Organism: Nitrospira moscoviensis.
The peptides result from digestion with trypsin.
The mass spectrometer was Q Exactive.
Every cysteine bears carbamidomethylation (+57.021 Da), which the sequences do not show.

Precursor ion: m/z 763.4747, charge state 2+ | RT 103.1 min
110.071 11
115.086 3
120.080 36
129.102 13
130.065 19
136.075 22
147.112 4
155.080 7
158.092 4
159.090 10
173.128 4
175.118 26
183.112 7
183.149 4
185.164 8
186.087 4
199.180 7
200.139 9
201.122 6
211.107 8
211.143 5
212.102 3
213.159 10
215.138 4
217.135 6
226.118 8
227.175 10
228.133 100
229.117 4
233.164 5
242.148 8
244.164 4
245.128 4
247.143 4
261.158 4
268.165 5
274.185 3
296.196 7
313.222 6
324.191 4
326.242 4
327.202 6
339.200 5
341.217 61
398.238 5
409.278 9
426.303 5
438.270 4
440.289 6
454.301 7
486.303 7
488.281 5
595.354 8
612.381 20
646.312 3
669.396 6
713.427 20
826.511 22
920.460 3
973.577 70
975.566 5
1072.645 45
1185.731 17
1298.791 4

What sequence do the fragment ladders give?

Precursor neutral mass is 1524.935 Da (m/z 763.4747, charge state 2+).

Series: y; read from: C-terminus; start: water plus a proton (19.018):
y1 175.118: +156.100 = R
y2 274.185: +99.067 = V
y? 612.381: +338.196 = residues left unassigned
y? 713.427: +101.046 = T
y? 826.511: +113.084 = L/I
y? 973.577: +147.066 = F
y? 1072.645: +99.068 = V
y? 1185.731: +113.086 = L/I
Interval from the last y ion to the full peptide (MH+): 340.21 = residues left unassigned

b-ion series, N-terminus onward, starting at 1.007 (a proton):
b2 228.133: +227.126 = a gap consistent with A + R, or L/I + N, or Q + V
b3 341.217: +113.084 = L/I
b4 454.301: +113.084 = L/I

Partial sequence: [227.126]LLVFLT[338.196]VR. L = Leu or Ile.

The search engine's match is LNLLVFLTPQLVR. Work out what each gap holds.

Gap 227.126 -> LN (227.127)
Gap 338.196 -> PQL (338.195)
Calculated mass 1524.939 Da; observed 1524.935 Da.

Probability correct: 99%
Fragment ions: 120.080 is Imm-F, 158.092 is y1-NH3, 175.118 is y1, 185.164 is int LV-CO, 199.180 is int LL-CO, 200.139 is a2, 211.107 is b2-NH3, 213.159 is int LV, 215.138 is int LT, 226.118 is int PQ, 227.175 is int LL, 228.133 is b2, 233.164 is int FL-CO, 242.148 is int QL, 247.143 is int VF, 261.158 is int FL, 274.185 is y2, 313.222 is a3, 324.191 is b3-NH3, 326.242 is int LLV, 339.200 is int PQL, 341.217 is b3, 426.303 is a4, 438.270 is int PQLV, 454.301 is b4, 595.354 is y5-NH3, 612.381 is y5, 713.427 is y6, 826.511 is y7, 973.577 is y8, 1072.645 is y9, 1185.731 is y10